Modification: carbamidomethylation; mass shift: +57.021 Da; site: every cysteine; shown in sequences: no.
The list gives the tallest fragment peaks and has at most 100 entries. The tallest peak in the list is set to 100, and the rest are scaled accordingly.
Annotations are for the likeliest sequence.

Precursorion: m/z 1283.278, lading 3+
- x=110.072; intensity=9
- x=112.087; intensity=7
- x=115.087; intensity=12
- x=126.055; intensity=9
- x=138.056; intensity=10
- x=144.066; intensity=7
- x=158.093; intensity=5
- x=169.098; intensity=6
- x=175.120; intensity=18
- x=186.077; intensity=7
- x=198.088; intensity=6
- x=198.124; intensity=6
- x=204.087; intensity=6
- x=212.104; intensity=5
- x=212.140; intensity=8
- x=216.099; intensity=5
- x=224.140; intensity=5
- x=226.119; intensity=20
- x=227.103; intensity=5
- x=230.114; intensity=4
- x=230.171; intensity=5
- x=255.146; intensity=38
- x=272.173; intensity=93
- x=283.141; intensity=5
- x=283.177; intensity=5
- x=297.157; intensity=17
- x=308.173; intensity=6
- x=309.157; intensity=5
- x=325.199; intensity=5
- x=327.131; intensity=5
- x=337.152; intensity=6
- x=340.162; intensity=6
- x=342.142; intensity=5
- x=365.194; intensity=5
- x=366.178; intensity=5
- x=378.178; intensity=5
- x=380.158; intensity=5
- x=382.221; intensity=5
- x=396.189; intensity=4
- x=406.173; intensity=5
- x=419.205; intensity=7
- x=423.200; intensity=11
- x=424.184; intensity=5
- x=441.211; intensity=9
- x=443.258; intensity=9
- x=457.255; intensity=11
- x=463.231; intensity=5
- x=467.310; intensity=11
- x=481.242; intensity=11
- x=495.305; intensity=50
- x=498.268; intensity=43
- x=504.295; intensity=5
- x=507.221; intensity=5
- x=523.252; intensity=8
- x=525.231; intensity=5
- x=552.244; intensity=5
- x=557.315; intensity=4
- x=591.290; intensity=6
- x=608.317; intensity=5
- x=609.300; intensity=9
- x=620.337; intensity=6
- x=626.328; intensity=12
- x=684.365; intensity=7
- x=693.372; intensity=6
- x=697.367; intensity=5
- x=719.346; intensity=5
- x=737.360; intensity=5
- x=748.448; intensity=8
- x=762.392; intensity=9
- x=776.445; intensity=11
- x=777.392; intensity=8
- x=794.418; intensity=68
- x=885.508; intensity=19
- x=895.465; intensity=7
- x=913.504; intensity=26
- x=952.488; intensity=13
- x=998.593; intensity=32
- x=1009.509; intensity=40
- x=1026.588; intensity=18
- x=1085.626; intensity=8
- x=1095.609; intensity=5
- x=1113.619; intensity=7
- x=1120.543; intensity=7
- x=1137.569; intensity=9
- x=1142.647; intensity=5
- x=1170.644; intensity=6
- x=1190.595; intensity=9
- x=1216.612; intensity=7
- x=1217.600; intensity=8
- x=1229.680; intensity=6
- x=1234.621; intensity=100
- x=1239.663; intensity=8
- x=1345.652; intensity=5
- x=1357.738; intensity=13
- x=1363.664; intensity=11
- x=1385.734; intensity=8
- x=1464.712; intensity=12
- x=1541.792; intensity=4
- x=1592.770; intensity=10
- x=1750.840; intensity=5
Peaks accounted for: -
Top hit: no peptide assigned
Neutral mass: 3846.812 Da

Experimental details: Origin (species): Mus musculus.